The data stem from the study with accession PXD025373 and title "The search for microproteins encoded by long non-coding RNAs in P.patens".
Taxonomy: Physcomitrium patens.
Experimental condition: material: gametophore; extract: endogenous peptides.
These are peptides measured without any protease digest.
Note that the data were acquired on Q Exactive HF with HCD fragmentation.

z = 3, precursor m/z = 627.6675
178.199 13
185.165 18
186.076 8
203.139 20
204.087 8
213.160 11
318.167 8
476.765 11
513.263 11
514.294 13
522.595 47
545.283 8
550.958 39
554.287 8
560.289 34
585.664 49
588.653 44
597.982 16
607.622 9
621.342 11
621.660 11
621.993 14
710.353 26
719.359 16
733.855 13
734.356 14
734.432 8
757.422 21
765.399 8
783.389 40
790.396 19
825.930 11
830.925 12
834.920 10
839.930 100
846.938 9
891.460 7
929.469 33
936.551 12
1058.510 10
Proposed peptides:
#1 VLTRTADGDEGGKHQLIA: 0.90
Mods: none
Calculated mass: 1879.9752 Da
Precursor mass error: +2.9 ppm
Matched intensity: 46%
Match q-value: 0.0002
Peak identities: {"839.930": "b16^2", "783.389": "b15^2", "929.469": "b9", "710.353": "b14-18^2", "757.422": "b7", "203.139": "y2", "185.165": "a2", "719.359": "b14^2", "621.993": "precursor-17^3", "830.925": "b16-18^2", "476.765": "y9^2", "213.160": "b2", "621.660": "precursor-18^3", "1058.510": "b10", "834.920": "y16^2", "891.460": "y17^2"}